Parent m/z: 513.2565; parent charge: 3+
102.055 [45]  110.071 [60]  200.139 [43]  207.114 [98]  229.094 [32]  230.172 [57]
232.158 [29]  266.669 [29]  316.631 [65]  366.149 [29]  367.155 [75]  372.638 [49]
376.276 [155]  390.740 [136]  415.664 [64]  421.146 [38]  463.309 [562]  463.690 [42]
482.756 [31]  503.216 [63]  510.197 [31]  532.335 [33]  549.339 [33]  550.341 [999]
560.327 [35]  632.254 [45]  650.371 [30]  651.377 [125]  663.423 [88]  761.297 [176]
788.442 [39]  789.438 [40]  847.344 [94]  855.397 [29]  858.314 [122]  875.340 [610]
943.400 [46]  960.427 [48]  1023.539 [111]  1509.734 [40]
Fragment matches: 376.276 (y1 +K[+229.1629]) | 463.309 (y2 +S) | 232.158 (y2(2+)) | 550.341 (y3 +S) | 663.423 (y4 +I) | 229.094 (b2 +NN) | 366.149 (b3 +H) | 503.216 (b4 +H) | 632.254 (b5 +E) | 316.631 (b5(2+)) | 761.297 (b6 +E) | 875.340 (b7 +N) | 532.335 (y3-H2O) | 266.669 (y3-H2O(2+)) | 372.638 (b6-NH3(2+)) | 858.314 (b7-NH3) | 847.344 (a7) | 510.197 (int(HEEN)) | 102.055 (immonium E) | 110.071 (immonium H) | 230.172 (tag ion)
Top hit: NNHHEENISSK[+229.1629]
ID confidence: 99%
Elemental formula: C60[13C]4H101N20[15N]O23
Mass error: -0.5 ppm
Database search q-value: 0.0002
Protein's organism: Mus musculus

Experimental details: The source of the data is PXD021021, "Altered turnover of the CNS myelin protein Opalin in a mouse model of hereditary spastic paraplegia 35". Sample origin: Mus musculus. Sample conditions: material: brain myelin; mixed conditions: wild type and FA2H knockout at 6, 13 and 17 months. Peptides were generated by digestion with trypsin. Measurements were performed with LTQ Orbitrap Velos as the instrument. The software merged each recognised isotope cluster into one peak at charge 1.